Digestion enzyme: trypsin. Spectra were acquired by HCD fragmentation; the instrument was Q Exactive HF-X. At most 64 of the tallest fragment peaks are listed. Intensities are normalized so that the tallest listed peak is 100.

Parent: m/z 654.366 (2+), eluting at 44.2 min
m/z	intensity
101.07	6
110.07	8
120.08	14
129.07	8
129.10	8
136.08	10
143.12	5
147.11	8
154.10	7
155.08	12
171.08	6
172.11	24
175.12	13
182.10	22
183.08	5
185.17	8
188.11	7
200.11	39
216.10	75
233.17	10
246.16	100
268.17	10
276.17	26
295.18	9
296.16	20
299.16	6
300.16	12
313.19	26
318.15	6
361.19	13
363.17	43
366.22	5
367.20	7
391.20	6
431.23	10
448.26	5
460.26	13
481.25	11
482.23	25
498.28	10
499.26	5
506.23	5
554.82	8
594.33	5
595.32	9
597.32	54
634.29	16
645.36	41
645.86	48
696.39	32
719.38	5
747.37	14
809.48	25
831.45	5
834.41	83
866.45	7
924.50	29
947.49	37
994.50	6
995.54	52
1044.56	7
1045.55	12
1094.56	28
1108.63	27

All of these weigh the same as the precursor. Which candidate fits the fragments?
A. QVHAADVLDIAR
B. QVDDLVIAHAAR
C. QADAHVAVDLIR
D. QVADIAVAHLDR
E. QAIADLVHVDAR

QAIADLVHVDAR, candidate E. Matches (b and y ions) = 3 for A, 2 for B, 4 for C, 1 for D and 15 for E.

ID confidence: firm, 99%
Ion assignments: 101.07 [a1] | 110.07 [immonium H] | 172.11 [a2] | 175.12 [y1] | 182.10 [b2-H2O] | 183.08 [b2-NH3] | 200.11 [b2] | 246.16 [y2] | 295.18 [b3-H2O] | 296.16 [b3-NH3] | 300.16 [internal-IAD] | 313.19 [b3] | 361.19 [y3] | 366.22 [b4-H2O] | 367.20 [b4-NH3] | 460.26 [y4] | 481.25 [b5-H2O] | 482.23 [b5-NH3] | 498.28 [y9++] | 499.26 [b5] | 554.82 [y10++] | 594.33 [b6-H2O] | 595.32 [b6-NH3] | 597.32 [y5] | 645.36 [prec-H2O++] | 645.86 [prec-NH3++] | 696.39 [y6] | 809.48 [y7] | 831.45 [b8-NH3] | 924.50 [y8] | 995.54 [y9] | 1044.56 [b10-H2O] | 1045.55 [b10-NH3] | 1108.63 [y10]